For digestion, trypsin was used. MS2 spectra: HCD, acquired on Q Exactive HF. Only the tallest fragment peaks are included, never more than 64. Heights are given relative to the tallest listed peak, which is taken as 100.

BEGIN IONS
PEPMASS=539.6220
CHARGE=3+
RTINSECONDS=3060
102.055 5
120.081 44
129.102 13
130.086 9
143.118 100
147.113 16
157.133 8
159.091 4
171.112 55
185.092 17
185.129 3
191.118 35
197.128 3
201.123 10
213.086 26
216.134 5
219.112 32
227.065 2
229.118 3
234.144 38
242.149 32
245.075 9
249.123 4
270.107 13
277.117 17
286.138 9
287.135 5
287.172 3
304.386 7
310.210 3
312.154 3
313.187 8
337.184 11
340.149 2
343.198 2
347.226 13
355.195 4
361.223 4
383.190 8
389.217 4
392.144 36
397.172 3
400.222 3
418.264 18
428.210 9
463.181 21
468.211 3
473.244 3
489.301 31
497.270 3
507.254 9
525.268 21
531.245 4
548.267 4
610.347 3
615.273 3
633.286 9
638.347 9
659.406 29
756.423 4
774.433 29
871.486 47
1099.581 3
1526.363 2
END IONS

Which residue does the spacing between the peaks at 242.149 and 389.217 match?
gap=147.068; residue=phenylalanine (F); residue mass=147.068

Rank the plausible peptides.
GLAFEDIPN(deam)GLAAISK
Certainty: very high, 99%

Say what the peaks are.
y1 = 147.113, y2 = 234.144, y3 = 347.226, y4 = 418.264, y5 = 489.301, y7 = 659.406, y8 = 774.433, y9 = 871.486, b2 = 171.112, b3 = 242.149, b4 = 389.217, b6 = 633.286, y1-H2O = 129.102, y1-NH3 = 130.086, y2-H2O = 216.134, y4-NH3++ = 201.123, y8-H2O = 756.423, b6-H2O = 615.273, a2 = 143.118, a4 = 361.223, internal-LA-CO = 157.133, internal-PN(deam)-CO = 185.092, internal-LA = 185.129, internal-AF-CO = 191.118, internal-PN(deam) = 213.086, internal-AF = 219.112, internal-ED-H2O = 227.065, internal-DI = 229.118, internal-ED = 245.075, internal-FE-CO = 249.123, internal-PN(deam)G = 270.107, internal-FE = 277.117, internal-N(deam)GL = 286.138, internal-GLAA = 313.187, internal-AAIS = 343.198, internal-IPN(deam)G = 383.190, internal-FED = 392.144, internal-AFED = 463.181, internal-PN(deam)GLAA = 525.268, imm E = 102.055, imm F = 120.081

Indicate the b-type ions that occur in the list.
b2, b3, b4 and b6.

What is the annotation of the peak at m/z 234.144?
Ion: y2. m/z: 234.144. Corresponds to the last 2 residues (SK), charge 1+.

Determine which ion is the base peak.
That's a2 at m/z 143.118, in other words the first 2 residues (GL), charge 1+, minus CO.

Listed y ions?
y1, y2, y3, y4, y5, y7, y8 and y9.